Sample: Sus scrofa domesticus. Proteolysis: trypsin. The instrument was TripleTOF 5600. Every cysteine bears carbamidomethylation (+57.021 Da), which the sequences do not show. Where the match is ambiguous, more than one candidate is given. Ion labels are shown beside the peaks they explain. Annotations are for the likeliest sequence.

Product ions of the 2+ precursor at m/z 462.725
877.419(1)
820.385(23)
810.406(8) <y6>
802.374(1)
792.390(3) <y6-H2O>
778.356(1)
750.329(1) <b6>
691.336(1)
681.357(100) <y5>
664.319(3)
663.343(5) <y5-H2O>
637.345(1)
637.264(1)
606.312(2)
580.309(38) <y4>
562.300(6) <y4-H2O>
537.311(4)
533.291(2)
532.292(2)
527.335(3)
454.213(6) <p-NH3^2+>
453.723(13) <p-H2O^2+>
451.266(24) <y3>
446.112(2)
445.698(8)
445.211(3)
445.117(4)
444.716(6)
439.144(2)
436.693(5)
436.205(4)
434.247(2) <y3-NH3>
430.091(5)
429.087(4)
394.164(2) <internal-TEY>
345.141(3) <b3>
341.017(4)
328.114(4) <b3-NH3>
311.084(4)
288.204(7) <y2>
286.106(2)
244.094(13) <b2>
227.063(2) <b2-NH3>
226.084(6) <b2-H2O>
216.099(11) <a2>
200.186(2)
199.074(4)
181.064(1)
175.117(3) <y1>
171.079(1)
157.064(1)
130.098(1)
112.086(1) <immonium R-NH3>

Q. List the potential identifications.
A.
#1 NETEYLR (confidence 0.99)

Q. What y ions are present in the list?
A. y1, y2, y3, y4, y5 and y6.

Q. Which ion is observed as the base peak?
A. Peak m/z 681.357 -> y5: the last 5 residues (TEYLR), charge 1+.

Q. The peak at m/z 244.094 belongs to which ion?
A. Assignment for m/z 244.094: b2, i.e. the first 2 residues (NE), charge 1+.

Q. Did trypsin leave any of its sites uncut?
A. Missed cleavages: none.